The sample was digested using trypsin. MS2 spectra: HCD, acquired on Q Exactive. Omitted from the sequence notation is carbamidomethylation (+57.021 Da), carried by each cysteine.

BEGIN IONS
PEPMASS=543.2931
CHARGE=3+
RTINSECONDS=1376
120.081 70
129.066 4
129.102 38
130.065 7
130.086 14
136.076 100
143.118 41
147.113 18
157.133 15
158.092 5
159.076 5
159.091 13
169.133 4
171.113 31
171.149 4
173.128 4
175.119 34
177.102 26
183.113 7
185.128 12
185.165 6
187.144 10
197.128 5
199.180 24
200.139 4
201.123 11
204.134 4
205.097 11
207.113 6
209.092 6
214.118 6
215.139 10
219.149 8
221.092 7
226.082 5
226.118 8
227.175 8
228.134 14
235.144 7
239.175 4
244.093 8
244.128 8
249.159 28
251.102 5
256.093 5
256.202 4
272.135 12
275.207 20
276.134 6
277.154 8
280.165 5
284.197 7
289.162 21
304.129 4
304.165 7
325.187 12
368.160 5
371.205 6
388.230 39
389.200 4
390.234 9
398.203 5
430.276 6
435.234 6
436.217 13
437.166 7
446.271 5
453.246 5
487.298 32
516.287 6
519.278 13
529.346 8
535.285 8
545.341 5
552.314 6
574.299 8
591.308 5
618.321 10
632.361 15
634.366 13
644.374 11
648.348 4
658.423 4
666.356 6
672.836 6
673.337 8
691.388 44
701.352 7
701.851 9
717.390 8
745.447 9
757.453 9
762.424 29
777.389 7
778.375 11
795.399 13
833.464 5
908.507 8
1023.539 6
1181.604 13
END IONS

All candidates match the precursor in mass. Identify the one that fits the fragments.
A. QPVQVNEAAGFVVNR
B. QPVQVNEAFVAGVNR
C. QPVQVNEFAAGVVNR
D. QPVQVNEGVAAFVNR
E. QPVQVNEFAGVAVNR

QPVQVNEAAGFVVNR, choice A. The b and y ions that match come to 14 for A, 12 for B, 11 for C, 10 for D and 10 for E.

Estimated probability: 99%
Peaks accounted for: F immonium at 120.081; y6 at 691.388; y3 at 388.230; y1 at 175.119; y4 at 487.298; y7 at 762.424; y2 at 289.162; y5 at 634.366; b7 at 795.399; b4-NH3 at 436.217; y2-NH3 at 272.135; b3 at 325.187; b7-NH3 at 778.375; b5-NH3 at 535.285; b2 at 226.118; b7-H2O at 777.389; int(GFV) at 304.165; y3-NH3 at 371.205; b4-H2O at 435.234; b6 at 666.356; b5 at 552.314; b2-NH3 at 209.092; int(AGF) at 276.134; b4 at 453.246; y1-NH3 at 158.092; y8 at 833.464; b6-H2O at 648.348